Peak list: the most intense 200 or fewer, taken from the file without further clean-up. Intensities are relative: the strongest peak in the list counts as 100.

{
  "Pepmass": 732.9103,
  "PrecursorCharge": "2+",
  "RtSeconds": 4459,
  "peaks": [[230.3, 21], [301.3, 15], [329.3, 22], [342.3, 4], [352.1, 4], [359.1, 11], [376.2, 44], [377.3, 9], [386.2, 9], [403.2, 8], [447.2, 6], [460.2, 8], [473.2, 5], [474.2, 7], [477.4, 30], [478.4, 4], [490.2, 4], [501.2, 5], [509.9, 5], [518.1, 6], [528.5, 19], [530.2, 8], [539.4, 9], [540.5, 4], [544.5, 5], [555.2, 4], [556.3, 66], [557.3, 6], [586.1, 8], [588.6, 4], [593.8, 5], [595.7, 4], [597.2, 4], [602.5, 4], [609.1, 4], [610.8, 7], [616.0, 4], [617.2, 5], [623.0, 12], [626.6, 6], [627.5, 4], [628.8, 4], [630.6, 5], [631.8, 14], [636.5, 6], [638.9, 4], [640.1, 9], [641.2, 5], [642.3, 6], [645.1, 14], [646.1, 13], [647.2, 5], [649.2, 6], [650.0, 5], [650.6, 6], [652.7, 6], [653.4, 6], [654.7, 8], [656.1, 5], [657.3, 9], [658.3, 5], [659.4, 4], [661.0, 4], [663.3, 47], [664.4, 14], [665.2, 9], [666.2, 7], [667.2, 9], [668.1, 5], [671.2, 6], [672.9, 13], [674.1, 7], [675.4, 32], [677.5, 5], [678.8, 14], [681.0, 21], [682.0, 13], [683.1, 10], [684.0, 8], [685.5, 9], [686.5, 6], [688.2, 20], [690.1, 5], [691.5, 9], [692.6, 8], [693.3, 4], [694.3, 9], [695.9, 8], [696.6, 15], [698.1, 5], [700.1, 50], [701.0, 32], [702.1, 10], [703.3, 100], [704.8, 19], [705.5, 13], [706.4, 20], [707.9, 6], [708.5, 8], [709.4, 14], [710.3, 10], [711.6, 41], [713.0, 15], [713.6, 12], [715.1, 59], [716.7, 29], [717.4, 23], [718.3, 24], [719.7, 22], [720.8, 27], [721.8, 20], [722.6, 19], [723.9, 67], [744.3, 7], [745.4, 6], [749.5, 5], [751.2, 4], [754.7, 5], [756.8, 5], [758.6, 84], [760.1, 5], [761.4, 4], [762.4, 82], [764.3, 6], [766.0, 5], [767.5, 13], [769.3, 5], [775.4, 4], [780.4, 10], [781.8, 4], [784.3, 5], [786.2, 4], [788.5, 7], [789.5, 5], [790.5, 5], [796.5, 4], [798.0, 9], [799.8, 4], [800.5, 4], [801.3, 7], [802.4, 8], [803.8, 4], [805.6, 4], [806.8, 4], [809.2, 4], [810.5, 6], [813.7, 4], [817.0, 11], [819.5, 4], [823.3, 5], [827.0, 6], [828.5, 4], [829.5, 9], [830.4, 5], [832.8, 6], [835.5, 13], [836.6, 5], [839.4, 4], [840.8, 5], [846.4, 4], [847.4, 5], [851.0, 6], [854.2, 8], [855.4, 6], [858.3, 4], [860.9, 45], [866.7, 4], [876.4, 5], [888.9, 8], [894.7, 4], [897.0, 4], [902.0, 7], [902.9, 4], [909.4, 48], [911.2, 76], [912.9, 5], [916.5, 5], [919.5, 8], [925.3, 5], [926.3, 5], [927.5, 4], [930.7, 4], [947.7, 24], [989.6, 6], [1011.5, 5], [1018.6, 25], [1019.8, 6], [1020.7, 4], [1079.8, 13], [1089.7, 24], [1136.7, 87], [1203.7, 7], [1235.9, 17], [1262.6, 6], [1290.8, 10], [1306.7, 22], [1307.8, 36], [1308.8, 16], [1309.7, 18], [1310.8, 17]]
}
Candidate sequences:
1. (+229.16)-VGK(+42.01)FPFAANSR: confident
Modified residues: a TMT 6/10/11-plex tag on the N-terminus and acetylation on K3
Molecular formula: C65[13C]4H106N17[15N]O17
Calculated mass: 1463.8088 Da
Mass error: -1.9 ppm
Protein match: Dihydrolipoyl dehydrogenase, mitochondrial (DLD, P09622)
Position in protein: 418-428
Precursor neutral mass: 1463.806 Da
Peak labels: 376.2 is y3, 447.2 is y4, 762.4 is y7, 909.4 is y8, 1079.8 is y9, 1136.7 is y10, 329.3 is b1, 386.2 is b2, 556.3 is b3, 703.3 is b4, 800.5 is b5, 947.7 is b6, 1018.6 is b7, 1089.7 is b8, 1203.7 is b9, 1290.8 is b10, 539.4 is b3-NH3, 685.5 is b4-H2O, 301.3 is a1, 528.5 is a3, 675.4 is a4, 723.9 is p-H2O++, 377.3 is y3 isotope, 557.3 is b3 isotope, 1019.8 is b7 isotope

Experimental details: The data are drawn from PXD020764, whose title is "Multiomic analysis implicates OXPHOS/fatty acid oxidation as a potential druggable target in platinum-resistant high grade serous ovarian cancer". Taxonomy: Homo sapiens. Recorded for this sample: material: cells; health: high grade serous ovarian cancer; extract: acetyl-lysine peptide enrichment (acetylome); multiplexed conditions: cell line pairs (platinum-sensitive and resistant), carboplatin 8 h, 24 h or vehicle, plus bridge channel. enzyme=trypsin. MS instrument: Orbitrap Fusion | fragmentation: CID. The fragment scans are low resolution (about ±0.5 m/z).